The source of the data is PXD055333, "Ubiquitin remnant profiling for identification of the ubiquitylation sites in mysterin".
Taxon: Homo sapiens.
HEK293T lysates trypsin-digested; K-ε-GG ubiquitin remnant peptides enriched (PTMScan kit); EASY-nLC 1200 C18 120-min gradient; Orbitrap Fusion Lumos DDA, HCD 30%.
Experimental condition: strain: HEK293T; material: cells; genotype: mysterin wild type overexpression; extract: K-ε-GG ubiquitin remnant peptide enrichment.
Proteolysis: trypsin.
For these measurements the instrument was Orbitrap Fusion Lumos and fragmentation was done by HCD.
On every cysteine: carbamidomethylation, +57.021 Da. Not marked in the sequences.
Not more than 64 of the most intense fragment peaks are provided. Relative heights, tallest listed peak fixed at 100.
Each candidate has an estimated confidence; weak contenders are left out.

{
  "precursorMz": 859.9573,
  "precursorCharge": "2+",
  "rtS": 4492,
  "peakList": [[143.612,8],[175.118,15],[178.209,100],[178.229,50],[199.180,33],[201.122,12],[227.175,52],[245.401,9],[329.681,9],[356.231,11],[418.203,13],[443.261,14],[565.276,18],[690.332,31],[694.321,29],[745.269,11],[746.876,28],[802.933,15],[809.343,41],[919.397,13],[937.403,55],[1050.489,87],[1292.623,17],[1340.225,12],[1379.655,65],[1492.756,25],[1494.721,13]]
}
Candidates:
#1 LLISK(+114.04)LQDEFENR: firm, 99%
PTMs: a diglycine remnant of ubiquitin on K5; Calculated mass: 1717.8999 Da; Protein's organism: Homo sapiens; Observed mass: 1717.900 Da; Order taken from the database: E11-N12
Interpreted peaks: {"175.12": "y1+", "418.20": "y3+", "565.28": "y4+", "694.32": "y5+", "809.34": "y6+", "937.40": "y7+", "1050.49": "y8+", "1292.62": "y9+", "1379.66": "y10+", "690.33": "y10++", "1492.76": "y11+", "746.88": "y11++", "227.18": "b2+", "919.40": "y7-H2O+", "199.18": "a2+", "201.12": "int. IS", "356.23": "int. K(+114.04)L", "443.26": "int. ISK(+114.04)"}